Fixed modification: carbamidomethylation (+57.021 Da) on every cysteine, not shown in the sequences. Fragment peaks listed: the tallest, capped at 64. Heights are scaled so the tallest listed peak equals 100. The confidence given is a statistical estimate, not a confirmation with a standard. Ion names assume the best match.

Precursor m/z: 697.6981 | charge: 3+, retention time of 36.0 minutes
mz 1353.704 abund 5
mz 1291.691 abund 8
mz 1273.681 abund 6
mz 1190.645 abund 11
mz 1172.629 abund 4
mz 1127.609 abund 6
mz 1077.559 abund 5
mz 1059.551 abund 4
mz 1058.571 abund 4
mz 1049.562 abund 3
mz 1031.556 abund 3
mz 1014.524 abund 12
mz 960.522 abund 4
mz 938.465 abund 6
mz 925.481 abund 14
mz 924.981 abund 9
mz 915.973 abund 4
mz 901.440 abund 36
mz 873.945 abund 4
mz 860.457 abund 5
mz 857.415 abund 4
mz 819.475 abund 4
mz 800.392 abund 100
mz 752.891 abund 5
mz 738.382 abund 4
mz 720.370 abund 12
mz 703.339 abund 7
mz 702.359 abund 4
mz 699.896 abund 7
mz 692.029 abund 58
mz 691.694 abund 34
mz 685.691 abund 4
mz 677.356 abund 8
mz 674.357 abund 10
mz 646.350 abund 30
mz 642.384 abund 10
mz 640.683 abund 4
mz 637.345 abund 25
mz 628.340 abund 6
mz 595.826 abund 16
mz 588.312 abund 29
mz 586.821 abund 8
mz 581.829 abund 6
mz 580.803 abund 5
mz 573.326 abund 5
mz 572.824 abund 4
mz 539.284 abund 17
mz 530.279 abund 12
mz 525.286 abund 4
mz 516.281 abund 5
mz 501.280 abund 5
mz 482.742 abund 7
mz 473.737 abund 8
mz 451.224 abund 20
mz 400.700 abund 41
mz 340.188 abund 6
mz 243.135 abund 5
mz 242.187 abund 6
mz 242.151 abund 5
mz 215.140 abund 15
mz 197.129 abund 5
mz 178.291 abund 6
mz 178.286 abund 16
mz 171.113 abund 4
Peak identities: y4 = 501.280 | y5 = 588.312 | y6 = 703.339 | y7 = 800.392 | y7^2+ = 400.700 | y8 = 901.440 | y8^2+ = 451.224 | y9 = 1014.524 | y10 = 1127.609 | y12 = 1353.704 | y12^2+ = 677.356 | y15^2+ = 860.457 | y16^2+ = 924.981 | b2 = 243.135 | b6 = 738.382 | b8^2+ = 482.742 | b9 = 1077.559 | b9^2+ = 539.284 | b10 = 1190.645 | b10^2+ = 595.826 | b11 = 1291.691 | b11^2+ = 646.350 | y16-H2O^2+ = 915.973 | b6-H2O = 720.370 | b8-H2O^2+ = 473.737 | b9-H2O = 1059.551 | b9-H2O^2+ = 530.279 | b10-H2O = 1172.629 | b10-H2O^2+ = 586.821 | b11-H2O = 1273.681 | b11-H2O^2+ = 637.345 | a2 = 215.140 | a9 = 1049.562 | precursor-H2O^3+ = 691.694 | precursor-NH3^3+ = 692.029 | internal PEL = 340.188 | y16^2+ isotope = 925.481
Possible sequences:
1. ELETKHPELITPDSPTQR | 99%
Modified residues: none
Molecular formula: C90H147N25O32
Theoretical neutral mass: 2090.0644 Da
Explained intensity: 80%
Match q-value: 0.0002
Protein's organism: Escherichia coli
Neutral mass: 2090.072 Da
Order not shown by the fragments: E1-L2, T4-H6, P7-E8, P15-R18

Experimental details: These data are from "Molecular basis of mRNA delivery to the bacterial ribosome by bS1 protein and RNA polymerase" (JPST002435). Taxon: Escherichia coli. Experimental condition: fraction: peptide SEC fraction 9. Proteins were subjected to digestion with trypsin. The instrument was Orbitrap Fusion Lumos, and the fragmentation method was HCD.